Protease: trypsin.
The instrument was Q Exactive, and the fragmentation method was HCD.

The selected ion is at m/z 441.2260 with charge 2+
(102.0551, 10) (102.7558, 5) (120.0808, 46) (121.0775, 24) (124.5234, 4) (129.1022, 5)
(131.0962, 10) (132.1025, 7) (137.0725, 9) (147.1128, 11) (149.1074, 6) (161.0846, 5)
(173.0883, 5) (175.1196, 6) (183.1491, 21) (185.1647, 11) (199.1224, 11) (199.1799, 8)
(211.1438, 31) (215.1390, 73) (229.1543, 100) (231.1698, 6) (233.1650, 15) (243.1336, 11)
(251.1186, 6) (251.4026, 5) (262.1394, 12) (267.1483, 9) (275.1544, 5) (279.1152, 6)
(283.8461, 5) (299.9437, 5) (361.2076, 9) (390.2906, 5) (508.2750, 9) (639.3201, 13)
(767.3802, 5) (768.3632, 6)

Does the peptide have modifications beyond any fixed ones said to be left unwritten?
No, nothing to report.

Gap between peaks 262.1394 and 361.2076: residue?
That is a gap of 99.0682, so it matches valine (V) (residue mass 99.0684).

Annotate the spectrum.
y1 +K (147.11), y2 +D (262.14), y3 +V (361.21), y4 +F (508.28), y5 +M (639.32), y6 +E (768.36), b2 +LE (243.13), y1-H2O (129.10), a2 (215.14), imm. E (102.06), imm. F (120.08)

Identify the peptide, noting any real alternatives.
#1 LEMFVDK, high, 99%

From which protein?
Plastocyanin-like domain-containing protein (LOC112273318, A0A2K1IW34), residues 46 to 52.

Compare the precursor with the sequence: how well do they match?
Theoretical m/z 441.2255; mass error +1.1 ppm.

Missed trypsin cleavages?
No, none.